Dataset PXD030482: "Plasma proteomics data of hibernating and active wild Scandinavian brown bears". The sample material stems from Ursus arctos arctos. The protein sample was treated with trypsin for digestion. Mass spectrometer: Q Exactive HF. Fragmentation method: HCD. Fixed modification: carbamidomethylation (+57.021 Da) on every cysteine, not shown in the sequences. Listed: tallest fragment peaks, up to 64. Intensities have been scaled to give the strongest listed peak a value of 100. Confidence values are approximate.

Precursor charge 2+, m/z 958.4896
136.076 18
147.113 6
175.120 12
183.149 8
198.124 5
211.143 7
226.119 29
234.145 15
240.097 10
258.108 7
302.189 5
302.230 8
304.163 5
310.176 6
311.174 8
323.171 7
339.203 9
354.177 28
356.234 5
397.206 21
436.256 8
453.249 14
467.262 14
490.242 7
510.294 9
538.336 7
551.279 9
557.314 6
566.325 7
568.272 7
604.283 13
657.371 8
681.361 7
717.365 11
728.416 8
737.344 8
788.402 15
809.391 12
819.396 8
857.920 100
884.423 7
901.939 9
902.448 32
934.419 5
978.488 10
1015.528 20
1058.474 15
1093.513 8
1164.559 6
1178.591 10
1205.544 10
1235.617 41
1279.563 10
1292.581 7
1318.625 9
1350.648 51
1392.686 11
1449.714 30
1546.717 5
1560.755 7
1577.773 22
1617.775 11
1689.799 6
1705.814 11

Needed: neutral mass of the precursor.
The m/z less the proton mass (1.00728), all multiplied by 2, is 1914.965 Da.

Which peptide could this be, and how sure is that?
1. LPQQVDGYLNALNWER | 99%

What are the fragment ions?
immonium Y	136.076
y1	175.120
a2	183.149
int. PQ-CO	198.124
b2	211.143
int. PQ	226.119
y2	304.163
b3	339.203
int. PQQ	354.177
int. PQQV	453.249
b4	467.262
y3	490.242
a5	538.336
b5	566.325
int. PQQVD	568.272
y4	604.283
b6	681.361
y5	717.365
y6	788.402
b8-NH3	884.423
y15++	901.939
y7	902.448
y8	1015.528
y9	1178.591
y10	1235.617
y11	1350.648
y12	1449.714
y13-NH3	1560.755
y13	1577.773
y14	1705.814